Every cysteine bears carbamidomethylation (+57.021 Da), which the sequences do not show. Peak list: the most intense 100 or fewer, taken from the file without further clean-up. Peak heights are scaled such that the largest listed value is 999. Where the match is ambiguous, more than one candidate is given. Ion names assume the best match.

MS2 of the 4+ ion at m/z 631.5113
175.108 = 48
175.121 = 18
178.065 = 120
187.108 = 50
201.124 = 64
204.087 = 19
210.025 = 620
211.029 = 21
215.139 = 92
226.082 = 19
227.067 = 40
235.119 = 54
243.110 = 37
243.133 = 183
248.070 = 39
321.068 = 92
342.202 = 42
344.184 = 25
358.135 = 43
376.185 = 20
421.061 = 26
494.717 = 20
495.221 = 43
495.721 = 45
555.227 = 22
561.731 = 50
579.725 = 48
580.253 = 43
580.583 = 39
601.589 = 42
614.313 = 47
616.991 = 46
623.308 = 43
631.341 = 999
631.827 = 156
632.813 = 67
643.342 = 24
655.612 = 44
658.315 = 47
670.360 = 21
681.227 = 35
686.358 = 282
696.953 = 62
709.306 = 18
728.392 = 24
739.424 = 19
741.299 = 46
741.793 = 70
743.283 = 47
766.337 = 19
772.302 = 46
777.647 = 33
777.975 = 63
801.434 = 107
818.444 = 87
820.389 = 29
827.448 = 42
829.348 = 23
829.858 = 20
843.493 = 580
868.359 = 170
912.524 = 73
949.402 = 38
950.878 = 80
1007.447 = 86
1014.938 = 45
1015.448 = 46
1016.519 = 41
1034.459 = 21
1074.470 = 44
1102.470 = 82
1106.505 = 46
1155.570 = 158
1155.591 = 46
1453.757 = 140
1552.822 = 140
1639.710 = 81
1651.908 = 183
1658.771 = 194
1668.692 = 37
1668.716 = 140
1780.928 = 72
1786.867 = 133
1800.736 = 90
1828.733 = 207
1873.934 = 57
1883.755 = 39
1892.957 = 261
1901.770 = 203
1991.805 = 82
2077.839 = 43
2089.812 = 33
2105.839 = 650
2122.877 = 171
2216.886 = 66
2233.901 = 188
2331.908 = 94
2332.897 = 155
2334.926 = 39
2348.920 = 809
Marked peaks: y2 +VG at 175.108, b2 +CC at 321.068, b7 at 868.359, b9 +PH at 1102.470, b12^2 +WWG at 766.337, b13 +H at 1668.716, b14 +C at 1828.733, b15 +Y at 1991.805, b16 +N at 2105.839, b17 +Q at 2233.901, b18 +D at 2348.920, b17-17 at 2216.886, b18-17 at 2331.908, a9 at 1074.470, a14 at 1800.736, a16 at 2077.839, internal-NQD at 358.135, b18-17 isotope at 2332.897
Best hit: CCKPANHPHWWGHCYNQDVG
Probability: 98%
Modifications: only the fixed ones
Explained intensity: 29%
Bond coverage: 10 of 19
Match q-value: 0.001
Stretches of unproven order: K3-H7, P8-H9, W10-G12, V19-G20

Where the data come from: The origin of the sample is Nematostella vectensis. Peptides were generated by digestion with trypsin. The instrument was Q Exactive. These are deconvoluted peaks, so an ion of higher charge, the precursor included, can appear at its 1+ m/z.